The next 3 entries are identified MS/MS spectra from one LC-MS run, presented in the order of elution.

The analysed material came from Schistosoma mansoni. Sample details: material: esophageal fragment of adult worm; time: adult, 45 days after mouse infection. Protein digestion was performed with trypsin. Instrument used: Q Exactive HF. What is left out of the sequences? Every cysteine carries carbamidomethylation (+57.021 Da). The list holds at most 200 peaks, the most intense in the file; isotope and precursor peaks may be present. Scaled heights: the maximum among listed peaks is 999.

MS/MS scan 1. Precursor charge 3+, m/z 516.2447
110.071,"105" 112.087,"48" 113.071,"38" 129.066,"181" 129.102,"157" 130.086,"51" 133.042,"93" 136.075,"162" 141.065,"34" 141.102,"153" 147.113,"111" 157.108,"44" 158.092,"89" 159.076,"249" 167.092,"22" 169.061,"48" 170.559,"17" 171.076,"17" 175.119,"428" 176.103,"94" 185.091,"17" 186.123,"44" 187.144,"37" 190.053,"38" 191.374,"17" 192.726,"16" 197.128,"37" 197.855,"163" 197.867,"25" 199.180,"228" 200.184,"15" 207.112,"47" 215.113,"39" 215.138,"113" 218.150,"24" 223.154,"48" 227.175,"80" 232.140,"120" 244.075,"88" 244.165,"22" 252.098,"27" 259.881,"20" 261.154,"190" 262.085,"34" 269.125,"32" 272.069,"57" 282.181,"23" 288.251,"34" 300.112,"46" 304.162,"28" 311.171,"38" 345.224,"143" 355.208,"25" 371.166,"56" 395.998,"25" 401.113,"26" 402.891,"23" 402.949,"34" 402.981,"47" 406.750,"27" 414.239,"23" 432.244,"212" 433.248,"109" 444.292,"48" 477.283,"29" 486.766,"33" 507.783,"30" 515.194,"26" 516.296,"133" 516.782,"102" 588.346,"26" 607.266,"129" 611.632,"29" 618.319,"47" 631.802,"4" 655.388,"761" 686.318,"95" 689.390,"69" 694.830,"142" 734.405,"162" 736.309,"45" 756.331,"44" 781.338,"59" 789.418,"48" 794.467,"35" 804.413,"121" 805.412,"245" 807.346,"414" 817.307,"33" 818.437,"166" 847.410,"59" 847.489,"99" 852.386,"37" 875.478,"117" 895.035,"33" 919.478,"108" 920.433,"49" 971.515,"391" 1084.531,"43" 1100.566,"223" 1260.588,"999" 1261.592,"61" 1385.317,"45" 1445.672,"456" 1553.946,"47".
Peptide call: TGQCECRPNVIGR (99%)
Ions assigned:
y1 175.119
y2 232.140
y3 345.224
y4 444.292
y6 655.388
y8 971.515
y9 1100.566
y10 1260.588
y11²⁺ 694.830
y12 1445.672
b2 159.076
y1-H2O 157.108
y1-NH3 158.092
y2-NH3 215.113
y7-NH3 794.467
y11-NH3²⁺ 686.318
b2-H2O 141.065
b3-H2O 269.125
int PNV 311.171
immonium R-NH3 112.087
immonium C(cam) 133.042
y10 M+1 1261.592

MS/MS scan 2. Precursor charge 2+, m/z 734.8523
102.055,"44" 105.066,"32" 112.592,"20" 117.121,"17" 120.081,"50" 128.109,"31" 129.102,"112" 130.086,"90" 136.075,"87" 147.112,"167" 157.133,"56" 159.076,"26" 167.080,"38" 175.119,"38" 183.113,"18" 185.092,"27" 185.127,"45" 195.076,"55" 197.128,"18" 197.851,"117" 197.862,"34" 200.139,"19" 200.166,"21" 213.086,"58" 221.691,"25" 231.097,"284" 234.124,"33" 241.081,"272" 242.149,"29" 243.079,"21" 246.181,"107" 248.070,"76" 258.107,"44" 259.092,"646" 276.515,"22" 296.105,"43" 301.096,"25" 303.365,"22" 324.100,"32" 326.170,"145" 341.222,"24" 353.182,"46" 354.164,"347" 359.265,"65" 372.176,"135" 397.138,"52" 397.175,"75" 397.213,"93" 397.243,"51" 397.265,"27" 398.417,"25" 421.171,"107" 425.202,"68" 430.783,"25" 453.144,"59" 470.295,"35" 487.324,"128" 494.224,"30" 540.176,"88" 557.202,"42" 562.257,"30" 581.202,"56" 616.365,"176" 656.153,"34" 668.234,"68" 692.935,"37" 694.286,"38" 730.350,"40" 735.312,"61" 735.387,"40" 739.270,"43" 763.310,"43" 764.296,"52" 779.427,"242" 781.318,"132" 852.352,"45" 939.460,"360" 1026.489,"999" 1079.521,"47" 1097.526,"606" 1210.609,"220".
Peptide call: EELASCYEQIVK (99%)
Ions assigned:
y1 147.112
y2 246.181
y3 359.265
y4 487.324
y5 616.365
y6 779.427
y7 939.460
y8 1026.489
y9 1097.526
y10 1210.609
b2 259.092
b3 372.176
y1-H2O 129.102
y1-NH3 130.086
y4-NH3 470.295
y9-H2O 1079.521
b2-H2O 241.081
b3-H2O 354.164
b4-H2O 425.202
a1 102.055
a2 231.097
int LA-CO 157.133
int AS 159.076
int LA 185.127
int QI 242.149
int SC 248.070
int EQ 258.107
int CY-CO 296.105
int CY 324.100
int YEQ 421.171
int CYE 453.144
int SCYE 540.176
int CYEQ 581.202
immonium Y 136.075

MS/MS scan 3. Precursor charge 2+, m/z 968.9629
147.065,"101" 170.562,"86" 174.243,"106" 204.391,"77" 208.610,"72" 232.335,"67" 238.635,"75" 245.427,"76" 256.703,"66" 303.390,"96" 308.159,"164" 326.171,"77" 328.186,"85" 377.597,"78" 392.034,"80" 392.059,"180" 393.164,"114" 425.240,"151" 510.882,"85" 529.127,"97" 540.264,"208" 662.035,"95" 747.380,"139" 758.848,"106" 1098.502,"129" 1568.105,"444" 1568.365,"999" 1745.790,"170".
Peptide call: (pyro)-QTIVDLWSTDDGVVDYK (90%)
Ions assigned:
y10 1098.502
b3 326.171
b4 425.240
b5 540.264
b3-H2O 308.159